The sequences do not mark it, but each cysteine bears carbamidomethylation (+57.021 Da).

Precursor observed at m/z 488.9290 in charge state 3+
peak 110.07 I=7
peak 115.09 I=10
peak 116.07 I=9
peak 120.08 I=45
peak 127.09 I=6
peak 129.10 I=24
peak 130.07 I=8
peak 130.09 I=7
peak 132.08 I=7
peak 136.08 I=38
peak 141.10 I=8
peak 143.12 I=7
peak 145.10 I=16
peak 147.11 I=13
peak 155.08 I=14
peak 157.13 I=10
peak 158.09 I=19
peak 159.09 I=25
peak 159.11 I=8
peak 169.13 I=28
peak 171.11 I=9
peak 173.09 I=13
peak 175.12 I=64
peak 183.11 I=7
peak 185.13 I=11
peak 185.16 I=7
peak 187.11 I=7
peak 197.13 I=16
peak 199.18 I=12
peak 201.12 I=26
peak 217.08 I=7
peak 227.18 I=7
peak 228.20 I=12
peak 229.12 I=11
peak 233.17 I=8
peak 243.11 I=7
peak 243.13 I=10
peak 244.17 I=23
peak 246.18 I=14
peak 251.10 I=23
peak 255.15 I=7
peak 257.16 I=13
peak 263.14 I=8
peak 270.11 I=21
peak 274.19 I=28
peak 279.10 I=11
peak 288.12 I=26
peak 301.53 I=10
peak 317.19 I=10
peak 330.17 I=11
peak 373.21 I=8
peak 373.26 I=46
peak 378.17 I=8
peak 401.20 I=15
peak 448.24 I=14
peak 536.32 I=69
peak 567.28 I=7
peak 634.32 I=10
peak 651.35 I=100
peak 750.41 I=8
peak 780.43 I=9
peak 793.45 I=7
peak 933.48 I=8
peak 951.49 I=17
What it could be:
* ATDLLGGSVDYVVR	firm
Chemical formula: C64H105N17O22
Precursor mass error: +2.2 ppm
Bond coverage: 10 of 13
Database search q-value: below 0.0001
Source protein: Adenylosuccinate synthetase (purA, A0ABY6IC84)
Position in protein: 19-32
Species: Streptomyces peucetius
Measured neutral mass: 1463.765 Da
Identified fragments: y1 = 175.12, y2 = 274.19, y3 = 373.26, y4 = 536.32, y5 = 651.35, y6 = 750.41, y9 = 951.49, b2 = 173.09, b3 = 288.12, b4 = 401.20, y1-NH3 = 158.09, y2-NH3 = 257.16, y5-NH3 = 634.32, y9-H2O = 933.48, b2-H2O = 155.08, b3-H2O = 270.11, a2 = 145.10, a4 = 373.21, int. LG-CO = 143.12, int. SV-CO = 159.11, int. LG = 171.11, int. SV = 187.11, int. LL-CO = 199.18, int. DL-CO = 201.12, int. TD = 217.08, int. LL = 227.18, int. DL = 229.12, int. DY-CO = 251.10, int. YV = 263.14, int. DY = 279.10, int. TDL = 330.17, int. VDY = 378.17, imm(Y) = 136.08

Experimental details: Origin (species): Streptomyces peucetius subsp. caesius. The proteins were cleaved with trypsin. Acquired on Q Exactive HF with HCD.